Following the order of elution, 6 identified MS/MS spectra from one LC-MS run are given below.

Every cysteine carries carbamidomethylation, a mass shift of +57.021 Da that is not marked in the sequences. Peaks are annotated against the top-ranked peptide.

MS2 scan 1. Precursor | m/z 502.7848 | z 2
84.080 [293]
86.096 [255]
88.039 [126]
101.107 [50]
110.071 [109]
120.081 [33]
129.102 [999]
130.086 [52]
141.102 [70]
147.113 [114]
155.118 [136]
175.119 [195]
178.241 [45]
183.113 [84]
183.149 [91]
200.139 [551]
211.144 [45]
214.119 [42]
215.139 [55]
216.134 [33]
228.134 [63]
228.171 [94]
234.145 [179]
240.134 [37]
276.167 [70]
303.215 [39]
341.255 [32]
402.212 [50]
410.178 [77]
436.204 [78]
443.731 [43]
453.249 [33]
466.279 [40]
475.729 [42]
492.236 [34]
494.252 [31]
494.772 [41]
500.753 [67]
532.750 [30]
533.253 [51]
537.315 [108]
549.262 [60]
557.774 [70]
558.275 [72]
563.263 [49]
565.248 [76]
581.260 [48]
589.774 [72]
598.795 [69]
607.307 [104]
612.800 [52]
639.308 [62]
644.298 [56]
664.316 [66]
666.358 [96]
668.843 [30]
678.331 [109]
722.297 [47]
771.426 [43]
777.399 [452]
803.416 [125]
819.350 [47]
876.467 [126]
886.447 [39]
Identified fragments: 147.113: y(1), 234.145: y(2), 563.263: y(5), 664.316: y(6), 777.399: y(7), 453.249: y(8)²⁺, 228.171: b(2), 341.255: b(3), 771.426: b(7), 129.102: y(1)-H2O, 130.086: y(1)-NH3, 216.134: y(2)-H2O, 211.144: b(2)-NH3, 84.080: immonium K-NH3, 86.096: immonium L/I, 101.107: immonium K
What it could be:
* VKITAEESK: confident, 99%
Probably mixed in: NIVNNM[+15.9949]HEAYKR (3+, m/z 502.25): 175.119: y(1), 228.134: b(2), 303.215: y(2), 466.279: y(3), 537.315: y(4), 666.358: y(5), 803.416: y(6)

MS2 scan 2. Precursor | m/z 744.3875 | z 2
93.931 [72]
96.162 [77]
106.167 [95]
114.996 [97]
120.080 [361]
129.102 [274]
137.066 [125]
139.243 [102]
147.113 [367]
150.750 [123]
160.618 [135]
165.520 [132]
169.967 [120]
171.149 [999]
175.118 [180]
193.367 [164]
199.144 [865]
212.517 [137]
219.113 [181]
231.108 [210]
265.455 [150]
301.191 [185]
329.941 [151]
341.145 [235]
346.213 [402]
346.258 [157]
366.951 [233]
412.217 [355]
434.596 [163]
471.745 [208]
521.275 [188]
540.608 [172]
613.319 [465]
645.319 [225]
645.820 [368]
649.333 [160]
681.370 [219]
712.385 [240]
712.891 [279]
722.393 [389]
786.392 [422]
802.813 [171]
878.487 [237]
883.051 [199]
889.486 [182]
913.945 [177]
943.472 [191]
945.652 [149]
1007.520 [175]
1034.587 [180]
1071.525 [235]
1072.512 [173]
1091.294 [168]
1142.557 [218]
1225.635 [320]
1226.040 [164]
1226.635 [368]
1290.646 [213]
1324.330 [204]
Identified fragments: 147.113: y(1), 521.275: y(4), 649.333: y(5), 786.392: y(6), 471.745: y(8)²⁺, 1071.525: y(9), 1142.557: y(10), 645.319: y(11)²⁺, 199.144: b(2), 346.213: b(3), 129.102: y(1)-H2O, 722.393: y(6)-CH4SO, 878.487: y(8)-CH4SO, 1007.520: y(9)-CH4SO, 1225.635: y(11)-CH4SO, 613.319: y(11)-CH4SO²⁺, 171.149: a(2), 712.385: prec-CH4SO²⁺, 120.080: immonium F, 712.891: prec-CH4SO²⁺ M+1, 1226.635: y(11)-CH4SO M+1
What it could be:
* VVFAEGVHQNM[+15.9949]LK: confident, 99%

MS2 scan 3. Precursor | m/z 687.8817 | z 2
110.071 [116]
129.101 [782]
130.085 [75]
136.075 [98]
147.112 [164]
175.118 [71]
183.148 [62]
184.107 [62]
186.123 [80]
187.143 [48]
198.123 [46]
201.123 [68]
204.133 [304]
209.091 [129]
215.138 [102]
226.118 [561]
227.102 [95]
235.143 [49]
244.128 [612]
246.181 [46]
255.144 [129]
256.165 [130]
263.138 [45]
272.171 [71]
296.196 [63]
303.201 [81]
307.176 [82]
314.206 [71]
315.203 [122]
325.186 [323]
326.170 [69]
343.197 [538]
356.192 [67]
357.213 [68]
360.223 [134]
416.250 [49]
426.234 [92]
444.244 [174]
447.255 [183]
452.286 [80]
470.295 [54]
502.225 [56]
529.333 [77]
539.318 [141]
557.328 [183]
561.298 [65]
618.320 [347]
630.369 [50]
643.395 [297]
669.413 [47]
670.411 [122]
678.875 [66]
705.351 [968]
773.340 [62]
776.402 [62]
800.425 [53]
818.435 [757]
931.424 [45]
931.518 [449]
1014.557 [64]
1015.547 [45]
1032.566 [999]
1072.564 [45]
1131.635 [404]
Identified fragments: 147.112: y(1), 204.133: y(2), 303.201: y(3), 360.223: y(4), 447.255: y(5), 561.298: y(6), 618.320: y(7), 705.351: y(8), 818.435: y(9), 931.518: y(10), 1032.566: y(11), 1131.635: y(12), 630.369: y(13)²⁺, 244.128: b(2), 343.197: b(3), 444.244: b(4), 557.328: b(5), 670.411: b(6), 1015.547: b(10), 1072.564: b(11), 129.101: y(1)-H2O, 130.085: y(1)-NH3, 186.123: y(2)-H2O, 800.425: y(9)-H2O, 1014.557: y(11)-H2O, 226.118: b(2)-H2O, 227.102: b(2)-NH3, 325.186: b(3)-H2O, 326.170: b(3)-NH3, 426.234: b(4)-H2O, 539.318: b(5)-H2O, 315.203: a(3), 416.250: a(4), 529.333: a(5), 678.875: prec-H2O²⁺, 187.143: int. TL-CO, 201.123: int. VT, 215.138: int. TL, 296.196: int. VTL-H2O, 314.206: int. VTL
What it could be:
* DKVTLLSGNSGVGK: confident, 99%
Species: Prevotella intermedia

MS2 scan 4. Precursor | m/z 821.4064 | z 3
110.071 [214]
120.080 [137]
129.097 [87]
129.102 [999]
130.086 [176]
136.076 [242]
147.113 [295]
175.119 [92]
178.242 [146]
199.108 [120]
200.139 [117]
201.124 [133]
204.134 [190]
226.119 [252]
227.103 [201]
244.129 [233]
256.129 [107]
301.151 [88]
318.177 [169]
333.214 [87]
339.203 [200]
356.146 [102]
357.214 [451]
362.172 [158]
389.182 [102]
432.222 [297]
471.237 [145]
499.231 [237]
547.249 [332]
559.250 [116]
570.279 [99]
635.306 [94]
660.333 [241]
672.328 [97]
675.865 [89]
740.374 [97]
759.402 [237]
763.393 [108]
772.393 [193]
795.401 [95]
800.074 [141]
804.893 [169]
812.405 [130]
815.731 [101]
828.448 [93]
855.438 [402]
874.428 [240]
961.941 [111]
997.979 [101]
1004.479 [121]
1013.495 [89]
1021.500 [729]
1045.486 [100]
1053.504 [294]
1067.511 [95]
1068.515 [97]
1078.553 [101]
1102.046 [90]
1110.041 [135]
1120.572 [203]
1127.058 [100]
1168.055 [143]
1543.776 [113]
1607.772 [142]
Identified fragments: 147.113: y(1), 204.134: y(2), 318.177: y(3), 432.222: y(4), 547.249: y(5), 660.333: y(6), 759.402: y(7), 874.428: y(8), 1021.500: y(9), 1120.572: y(10), 1607.772: y(14), 1053.504: y(18)²⁺, 1110.041: y(19)²⁺, 244.129: b(2), 357.214: b(3), 855.438: b(7), 1067.511: b(9), 129.102: y(1)-H2O, 130.086: y(1)-NH3, 301.151: y(3)-NH3, 1004.479: y(9)-NH3, 1543.776: y(14)-CH4SO, 226.119: b(2)-H2O, 227.103: b(2)-NH3, 339.203: b(3)-H2O, 800.074: prec-CH4SO³⁺, 815.731: prec-NH3³⁺, 199.108: int. PT, 362.172: int. PTY, 499.231: int. PTYH, 110.071: immonium H, 120.080: immonium F, 136.076: immonium Y, 1068.515: b(9) M+1
What it could be:
* KDLPTYHPDM[+15.9949]KVFDVIDNNGK: confident, 99%

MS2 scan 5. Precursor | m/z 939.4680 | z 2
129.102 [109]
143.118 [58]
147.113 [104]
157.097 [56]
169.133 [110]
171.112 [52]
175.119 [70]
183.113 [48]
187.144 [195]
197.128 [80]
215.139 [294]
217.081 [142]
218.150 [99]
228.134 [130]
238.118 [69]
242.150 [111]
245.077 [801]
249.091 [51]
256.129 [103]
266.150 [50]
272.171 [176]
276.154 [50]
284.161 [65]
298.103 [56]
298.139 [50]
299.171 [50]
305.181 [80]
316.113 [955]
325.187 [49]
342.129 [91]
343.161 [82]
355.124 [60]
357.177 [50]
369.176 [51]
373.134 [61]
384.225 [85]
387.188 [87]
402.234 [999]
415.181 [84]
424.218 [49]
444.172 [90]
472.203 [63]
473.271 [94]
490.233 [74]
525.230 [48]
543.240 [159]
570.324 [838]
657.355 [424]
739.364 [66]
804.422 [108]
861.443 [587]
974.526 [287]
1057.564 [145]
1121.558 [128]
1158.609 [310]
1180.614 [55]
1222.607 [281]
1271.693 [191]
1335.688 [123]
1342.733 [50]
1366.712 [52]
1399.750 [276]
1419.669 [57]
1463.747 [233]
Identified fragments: 147.113: y(1), 218.150: y(2), 305.181: y(3), 402.234: y(4), 473.271: y(5), 570.324: y(6), 657.355: y(7), 804.422: y(8), 861.443: y(9), 974.526: y(10), 1121.558: y(11), 1222.607: y(12), 1335.688: y(13), 1463.747: y(15), 245.077: b(2), 316.113: b(3), 415.181: b(4), 472.203: b(5), 543.240: b(6), 129.102: y(1)-H2O, 384.225: y(4)-H2O, 1057.564: y(11)-CH4SO, 1158.609: y(12)-CH4SO, 1271.693: y(13)-CH4SO, 1342.733: y(14)-CH4SO, 1399.750: y(15)-CH4SO, 298.103: b(3)-H2O, 525.230: b(6)-H2O, 739.364: b(8)-H2O, 217.081: a(2), 387.188: a(4), 143.118: int. AV-CO, 157.097: int. VG, 171.112: int. AV, 187.144: int. LT-CO, 197.128: int. LT-H2O, 215.139: int. LT, 228.134: int. AVG, 238.118: int. SPA-H2O, 242.150: int. GAL, 249.091: int. TM[+15.9949], 256.129: int. SPA, 266.150: int. PAP, 299.171: int. AVGA, 357.177: int. EAVG, 424.218: int. PAPSA
What it could be:
* DEAVGALTM[+15.9949]LGFSPAPSAK: confident, 99%
Species: Prevotella intermedia

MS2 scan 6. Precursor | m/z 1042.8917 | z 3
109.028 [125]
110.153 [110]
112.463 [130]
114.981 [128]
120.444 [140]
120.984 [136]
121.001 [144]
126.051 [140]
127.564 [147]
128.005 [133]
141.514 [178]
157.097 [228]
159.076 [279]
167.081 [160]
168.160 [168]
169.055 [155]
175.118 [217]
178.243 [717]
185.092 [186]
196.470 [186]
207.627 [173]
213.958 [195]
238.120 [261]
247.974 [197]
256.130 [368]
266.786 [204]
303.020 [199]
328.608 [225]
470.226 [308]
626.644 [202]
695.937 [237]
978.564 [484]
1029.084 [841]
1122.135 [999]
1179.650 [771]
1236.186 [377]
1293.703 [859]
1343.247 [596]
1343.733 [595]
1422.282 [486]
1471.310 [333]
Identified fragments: 175.118: y(1), 978.564: y(18)²⁺, 1029.084: y(19)²⁺, 1122.135: y(21)²⁺, 1179.650: y(22)²⁺, 1236.186: y(23)²⁺, 1293.703: y(24)²⁺, 1343.247: y(25)²⁺, 1422.282: y(27)²⁺, 159.076: a(2), 256.130: a(3), 157.097: int. PS-CO, 167.081: int. PS-H2O, 185.092: int. PS, 470.226: int. PSAVD
What it could be:
* GEPSAVDIDSVTGQAFINLAQAVVTVVNRR: probable, 90%

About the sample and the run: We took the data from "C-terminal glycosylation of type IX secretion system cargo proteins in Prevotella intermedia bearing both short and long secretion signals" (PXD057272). Taxonomy: Prevotella intermedia ATCC 25611 = DSM 20706. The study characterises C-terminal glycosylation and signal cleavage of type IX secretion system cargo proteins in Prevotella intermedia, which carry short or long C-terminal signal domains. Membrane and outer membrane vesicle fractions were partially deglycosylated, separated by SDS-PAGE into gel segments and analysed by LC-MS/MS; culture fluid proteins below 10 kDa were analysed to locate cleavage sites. Conditions of this sample: strain: ATCC 25611; medium: brain-heart infusion and tryptic soy broth with hemin, vitamin K and cysteine; time: 24 h growth. Digestion: trypsin. Acquired on Orbitrap Fusion Lumos.